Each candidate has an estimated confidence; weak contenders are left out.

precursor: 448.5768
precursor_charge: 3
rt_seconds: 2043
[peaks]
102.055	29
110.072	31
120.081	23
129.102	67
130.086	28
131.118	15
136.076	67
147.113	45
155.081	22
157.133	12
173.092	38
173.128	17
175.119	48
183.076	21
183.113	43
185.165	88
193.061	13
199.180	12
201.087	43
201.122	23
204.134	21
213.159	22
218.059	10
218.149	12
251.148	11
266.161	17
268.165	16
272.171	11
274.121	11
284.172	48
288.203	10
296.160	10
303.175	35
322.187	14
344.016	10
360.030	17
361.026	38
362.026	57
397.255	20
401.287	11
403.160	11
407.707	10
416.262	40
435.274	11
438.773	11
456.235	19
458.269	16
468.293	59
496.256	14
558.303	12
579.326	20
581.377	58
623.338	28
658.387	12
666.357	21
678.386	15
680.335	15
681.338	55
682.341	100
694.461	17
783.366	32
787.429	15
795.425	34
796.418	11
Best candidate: EVAEKEQELLR (prob. 0.90)
Elemental formula: C57H98N16O21 | Share of listed intensity explained: 10% | Cleavages seen: 7 of 10 | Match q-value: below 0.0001 | From protein: Guanylate-binding protein 9 (Gbp9, Q8BTS3) | Protein positions: 492-502 | Observed mass: 1342.709 Da
Annotation: a1+ 102.055; y1+ 175.119; a2+ 201.122; y2+ 288.203; y3+ 401.287; y7++ 458.269; y9++ 558.303; y5+ 658.387; y6+ 787.429

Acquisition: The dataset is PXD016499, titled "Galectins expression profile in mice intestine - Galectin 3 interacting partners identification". The biological source of the sample is Mus musculus. Recorded for this sample: strain: C57BL/6; material: jejunum enterocytes. Cleavage enzyme: trypsin. Precursor fragmentation: HCD.